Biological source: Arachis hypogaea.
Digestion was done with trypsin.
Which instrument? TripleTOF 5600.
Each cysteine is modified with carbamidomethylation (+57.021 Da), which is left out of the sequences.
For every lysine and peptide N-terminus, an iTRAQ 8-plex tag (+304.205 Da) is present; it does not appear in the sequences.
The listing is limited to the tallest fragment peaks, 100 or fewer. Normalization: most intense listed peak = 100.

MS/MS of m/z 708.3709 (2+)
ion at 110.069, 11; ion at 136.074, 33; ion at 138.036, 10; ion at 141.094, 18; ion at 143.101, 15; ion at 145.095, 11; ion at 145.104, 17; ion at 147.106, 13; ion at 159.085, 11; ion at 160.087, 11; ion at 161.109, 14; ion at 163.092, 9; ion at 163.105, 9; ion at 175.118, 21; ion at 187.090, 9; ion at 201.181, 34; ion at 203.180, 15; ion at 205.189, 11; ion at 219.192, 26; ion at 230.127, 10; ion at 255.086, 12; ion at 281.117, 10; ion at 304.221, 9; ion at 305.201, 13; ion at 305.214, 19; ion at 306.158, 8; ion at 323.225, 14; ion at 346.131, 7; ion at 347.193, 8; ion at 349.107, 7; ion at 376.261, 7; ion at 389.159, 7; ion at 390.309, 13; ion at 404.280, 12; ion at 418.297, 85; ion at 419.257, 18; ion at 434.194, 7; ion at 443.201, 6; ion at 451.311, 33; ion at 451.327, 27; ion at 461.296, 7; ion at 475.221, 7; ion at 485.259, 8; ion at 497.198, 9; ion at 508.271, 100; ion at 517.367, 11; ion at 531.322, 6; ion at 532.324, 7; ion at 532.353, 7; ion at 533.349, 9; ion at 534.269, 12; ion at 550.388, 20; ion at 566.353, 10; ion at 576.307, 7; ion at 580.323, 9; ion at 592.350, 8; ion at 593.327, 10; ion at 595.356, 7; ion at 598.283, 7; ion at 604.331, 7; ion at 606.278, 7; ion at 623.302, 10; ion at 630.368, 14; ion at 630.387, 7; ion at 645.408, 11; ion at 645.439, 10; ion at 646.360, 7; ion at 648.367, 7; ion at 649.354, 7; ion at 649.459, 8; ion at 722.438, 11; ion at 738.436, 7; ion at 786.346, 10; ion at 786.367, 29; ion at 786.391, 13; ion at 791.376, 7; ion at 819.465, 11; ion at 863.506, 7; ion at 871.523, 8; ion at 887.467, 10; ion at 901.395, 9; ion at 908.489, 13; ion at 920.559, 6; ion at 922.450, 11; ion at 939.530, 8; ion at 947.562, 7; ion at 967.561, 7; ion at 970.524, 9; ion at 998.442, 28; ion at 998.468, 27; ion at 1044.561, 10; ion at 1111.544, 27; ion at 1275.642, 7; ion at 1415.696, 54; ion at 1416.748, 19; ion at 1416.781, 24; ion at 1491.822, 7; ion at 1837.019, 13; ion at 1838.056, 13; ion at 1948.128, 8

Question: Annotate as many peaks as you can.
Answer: 175.118 -> y1; 508.271 -> y3; 623.302 -> y4; 786.367 -> y5; 901.395 -> y6; 998.442 -> y7; 418.297 -> b1; 630.368 -> b3; 908.489 -> b5; 606.278 -> y4-17; 390.309 -> a1; 136.074 -> Imm-Y; 305.214 -> tag ion

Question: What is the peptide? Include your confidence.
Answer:
1. LPDYN[Deamidated]WFR [99%]